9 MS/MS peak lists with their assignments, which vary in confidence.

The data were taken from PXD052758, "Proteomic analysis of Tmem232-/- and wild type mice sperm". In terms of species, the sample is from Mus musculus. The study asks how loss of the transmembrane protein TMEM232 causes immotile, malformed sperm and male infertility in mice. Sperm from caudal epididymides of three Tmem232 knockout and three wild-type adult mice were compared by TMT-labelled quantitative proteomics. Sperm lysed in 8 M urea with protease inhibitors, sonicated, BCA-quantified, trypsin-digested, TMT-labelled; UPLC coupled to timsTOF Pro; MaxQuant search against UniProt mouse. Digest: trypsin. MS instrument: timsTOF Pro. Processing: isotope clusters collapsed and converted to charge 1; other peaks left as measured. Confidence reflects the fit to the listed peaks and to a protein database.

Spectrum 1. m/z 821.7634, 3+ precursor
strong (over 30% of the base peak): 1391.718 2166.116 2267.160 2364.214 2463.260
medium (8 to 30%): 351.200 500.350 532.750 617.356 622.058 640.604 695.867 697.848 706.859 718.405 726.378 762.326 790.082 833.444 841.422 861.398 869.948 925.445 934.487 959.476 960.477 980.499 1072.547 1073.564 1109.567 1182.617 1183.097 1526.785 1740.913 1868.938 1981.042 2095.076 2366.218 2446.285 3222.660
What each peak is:
617.356: y5
718.405: y6
980.499: y8
1109.567: y9
695.867: y12++
934.487: y16++
1981.042: y17
2095.076: y18
2166.116: y19
2267.160: y20
2364.214: y21
1182.617: y21++
861.398: b8
960.477: b9
1073.564: b10
351.200: b4-H2O
Candidate peptides:
#1 VPTANLENVLPLAEDFTEILSR + a sodium ion in place of a proton (+21.982 Da) (site open) [high, 90%]
Measured neutral mass: 2462.268 Da

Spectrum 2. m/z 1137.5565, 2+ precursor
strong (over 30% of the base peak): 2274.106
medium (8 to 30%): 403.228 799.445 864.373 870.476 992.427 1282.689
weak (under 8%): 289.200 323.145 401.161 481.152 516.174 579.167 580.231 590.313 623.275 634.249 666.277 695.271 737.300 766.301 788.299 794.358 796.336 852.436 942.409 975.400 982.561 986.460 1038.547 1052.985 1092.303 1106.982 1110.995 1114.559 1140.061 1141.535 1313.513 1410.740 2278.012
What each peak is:
403.228: y3
799.445: y6
870.476: y7
1282.689: y11
1410.740: y12
401.161: b4
864.373: b8
992.427: b9
986.460: y17-NH3++
975.400: b9-NH3
2274.106: p
481.152: int DDSY
Candidate peptides:
#1 AVDDSYNVQPDTVAPIWN(deam)LR [moderate, 70%]
#2 AVDDSYNVQPDTVAPIWNLR(cit) [very low, 15%]
Same sequence; the site is what is uncertain.
Measured neutral mass: 2273.098 Da

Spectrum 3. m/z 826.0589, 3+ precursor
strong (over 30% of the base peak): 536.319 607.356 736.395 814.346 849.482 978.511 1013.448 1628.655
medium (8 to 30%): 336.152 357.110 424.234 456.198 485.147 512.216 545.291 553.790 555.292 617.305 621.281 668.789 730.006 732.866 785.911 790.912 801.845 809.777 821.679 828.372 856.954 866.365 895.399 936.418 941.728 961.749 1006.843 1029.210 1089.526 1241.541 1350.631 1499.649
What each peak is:
536.319: y4
607.356: y5
736.395: y6
849.482: y7
978.511: y8
553.790: y9++
1350.631: y11
866.365: b8
1013.448: b9
1241.541: b11
621.281: b11++
814.346: b14++
545.291: y9-NH3++
Candidate peptides:
#1 LHDVN(deam)NDGFLDEQELEALFTR [low, 45%]
#2 LHDVNN(deam)DGFLDEQELEALFTR [low, 45%]
Same sequence; the site is what is uncertain.
Measured neutral mass: 2475.155 Da

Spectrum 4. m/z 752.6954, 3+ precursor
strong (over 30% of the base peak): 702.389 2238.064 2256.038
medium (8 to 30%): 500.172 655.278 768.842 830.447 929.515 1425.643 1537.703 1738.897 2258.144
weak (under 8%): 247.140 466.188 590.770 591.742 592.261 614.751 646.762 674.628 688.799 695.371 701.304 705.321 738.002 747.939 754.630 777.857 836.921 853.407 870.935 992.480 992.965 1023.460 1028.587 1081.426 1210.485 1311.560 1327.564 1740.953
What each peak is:
702.389: y6
830.447: y7
929.515: y8
1028.587: y9
1738.897: y16
1081.426: b10
614.751: b11++
1327.564: b12
777.857: b14++
500.172: b4-H2O
1210.485: b11-H2O
655.278: b12-H2O++
768.842: b14-H2O++
247.140: int FV
Candidate peptides:
#1 W(ox)AEDPHSQGGFVVQPPLYGR [very low, 30%]
#2 WAEDP(ox)HSQGGFVVQPPLYGR [very low, 10%]
Same sequence; the site is what is uncertain.
Measured neutral mass: 2255.064 Da

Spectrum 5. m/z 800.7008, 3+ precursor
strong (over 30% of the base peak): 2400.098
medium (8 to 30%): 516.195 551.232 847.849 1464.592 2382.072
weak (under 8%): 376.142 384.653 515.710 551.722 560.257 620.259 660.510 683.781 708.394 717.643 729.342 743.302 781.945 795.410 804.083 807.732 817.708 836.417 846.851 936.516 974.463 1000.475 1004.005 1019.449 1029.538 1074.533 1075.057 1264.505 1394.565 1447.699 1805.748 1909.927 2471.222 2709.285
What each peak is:
708.394: y6
936.516: y8
384.653: b8++
515.710: b10++
551.232: b11++
1264.505: b12
1464.592: b14
846.851: b16++
1805.748: b17
376.142: b8-NH3++
2400.098: p
Candidate peptides:
#1 M(ox)ASAS(-h2o)QGHFDAYEALDLTEFAK [very low, 15%]
#2 M(ox)AS(-h2o)ASQGHFDAYEALDLTEFAK [very low, 15%]
#3 M(ox)ASASQGHFD(-h2o)AYEALDLTEFAK [very low, 10%]
Same sequence; the site is what is uncertain.
Measured neutral mass: 2399.081 Da

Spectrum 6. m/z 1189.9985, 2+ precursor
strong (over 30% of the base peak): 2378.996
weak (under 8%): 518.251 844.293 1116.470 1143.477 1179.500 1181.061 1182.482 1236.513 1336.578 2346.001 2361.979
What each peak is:
518.251: y5
1179.500: y11
1236.513: y12
1116.470: y21++
844.293: b7
1143.477: b10
1182.482: b11-H2O
2378.996: p
Candidate peptides:
#1 FSC(cam)NN(deam)GYSLVGPESSTC(cam)QADGK [low, 50%]
#2 FSC(cam)N(deam)NGYSLVGPESSTC(cam)QADGK [very low, 10%]
Same sequence; the site is what is uncertain.
Measured neutral mass: 2377.982 Da

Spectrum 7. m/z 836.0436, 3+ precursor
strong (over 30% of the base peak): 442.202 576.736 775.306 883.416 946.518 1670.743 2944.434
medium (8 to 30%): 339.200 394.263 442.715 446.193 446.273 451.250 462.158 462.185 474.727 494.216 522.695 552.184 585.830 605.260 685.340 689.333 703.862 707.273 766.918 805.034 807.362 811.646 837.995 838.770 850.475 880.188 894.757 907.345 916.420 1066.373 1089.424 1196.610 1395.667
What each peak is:
689.333: y5
883.416: y7
1196.610: y10
775.306: b7
1066.373: b9
Candidate peptides:
#1 M(ox)WDVST(-h2o)GMC(cam)LMTLVGHDNWVR [very low, 15%]
#2 M(ox)WD(-h2o)VSTGMC(cam)LMTLVGHDNWVR [very low, 10%]
#3 M(ox)WDVS(-h2o)TGMC(cam)LMTLVGHDNWVR [very low, 5%]
Same sequence; the site is what is uncertain.
Measured neutral mass: 2505.109 Da

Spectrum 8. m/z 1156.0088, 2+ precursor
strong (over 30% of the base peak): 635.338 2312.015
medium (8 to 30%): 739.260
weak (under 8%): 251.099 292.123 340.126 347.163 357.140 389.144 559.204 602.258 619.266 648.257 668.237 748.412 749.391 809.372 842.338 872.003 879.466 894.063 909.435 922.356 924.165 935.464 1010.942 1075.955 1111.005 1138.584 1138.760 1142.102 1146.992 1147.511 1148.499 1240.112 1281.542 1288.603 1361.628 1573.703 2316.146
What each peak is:
635.338: y5
748.412: y6
879.466: y7
1361.628: y11
292.123: b2
668.237: b5
739.260: b6
1146.992: p-H2O++
1147.511: p-NH3++
Candidate peptides:
#1 YQTDC(cam)APNN(deam)GYFMIPLYDK [moderate, 80%]
Measured neutral mass: 2310.003 Da

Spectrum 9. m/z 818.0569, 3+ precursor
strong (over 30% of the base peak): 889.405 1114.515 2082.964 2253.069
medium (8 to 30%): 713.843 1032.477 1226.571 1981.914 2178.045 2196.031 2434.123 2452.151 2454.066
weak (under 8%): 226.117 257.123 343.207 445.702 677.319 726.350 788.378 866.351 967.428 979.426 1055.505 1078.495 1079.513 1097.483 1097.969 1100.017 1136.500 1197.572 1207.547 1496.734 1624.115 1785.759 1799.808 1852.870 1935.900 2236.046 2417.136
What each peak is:
677.319: y5
889.405: y7
1114.515: y9
1852.870: y15
1981.914: y16
2082.964: y17
2196.031: y18
2253.069: y19
257.123: b3
866.351: b8
979.426: b9
1078.495: b10
1032.477: b18++
1097.483: y9-NH3
2178.045: y18-H2O
2236.046: y19-NH3
1207.547: b11-H2O
2452.151: p
226.117: int PQ
Candidate peptides:
#1 AQGLTEEDIVFLPQPDKC(cam)IQE + a sodium ion in place of a proton (+21.982 Da) (site open) [high, 90%]
Measured neutral mass: 2451.149 Da